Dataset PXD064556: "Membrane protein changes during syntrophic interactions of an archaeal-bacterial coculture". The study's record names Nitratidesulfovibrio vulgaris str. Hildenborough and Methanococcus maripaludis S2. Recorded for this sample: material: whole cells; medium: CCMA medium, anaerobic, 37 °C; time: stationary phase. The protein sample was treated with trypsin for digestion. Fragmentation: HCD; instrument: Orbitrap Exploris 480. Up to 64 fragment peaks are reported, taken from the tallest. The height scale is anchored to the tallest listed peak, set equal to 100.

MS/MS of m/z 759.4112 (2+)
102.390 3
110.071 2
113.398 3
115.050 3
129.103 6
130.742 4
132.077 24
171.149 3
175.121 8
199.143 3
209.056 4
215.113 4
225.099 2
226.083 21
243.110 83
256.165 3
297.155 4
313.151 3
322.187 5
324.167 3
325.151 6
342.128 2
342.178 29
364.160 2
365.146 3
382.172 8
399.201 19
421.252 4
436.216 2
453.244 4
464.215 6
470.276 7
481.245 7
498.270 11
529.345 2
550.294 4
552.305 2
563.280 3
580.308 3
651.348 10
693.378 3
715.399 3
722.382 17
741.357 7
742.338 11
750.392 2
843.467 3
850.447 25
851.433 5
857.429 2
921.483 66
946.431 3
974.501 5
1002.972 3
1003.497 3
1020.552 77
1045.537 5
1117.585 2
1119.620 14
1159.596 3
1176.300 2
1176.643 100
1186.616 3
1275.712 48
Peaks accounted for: 175.121 = y1; 322.187 = y2; 421.252 = y3; 550.294 = y4; 651.348 = y5; 722.382 = y6; 850.447 = y7; 921.483 = y8; 1020.552 = y9; 1119.620 = y10; 1176.643 = y11; 1275.712 = y12; 243.110 = b2; 342.178 = b3; 399.201 = b4; 498.270 = b5; 693.378 = y13-H2O²⁺; 225.099 = b2-H2O; 226.083 = b2-NH3; 324.167 = b3-H2O; 325.151 = b3-NH3; 382.172 = b4-NH3; 481.245 = b5-NH3; 580.308 = b6-NH3; 215.113 = a2; 470.276 = a5; 171.149 = internal-VV-CO; 199.143 = internal-VV; 256.165 = internal-VGV
Sequence: NQVGVVAQATEVFR - 99%
Modifications: none
Precursor error: +5.3 ppm
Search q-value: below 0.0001
Protein match: Acetolactate synthase small subunit (ilvN-1, Q72EF2)
Protein positions: 11-24
Measured neutral mass: 1516.808 Da
Residues whose order the peaks leave open: N1-Q2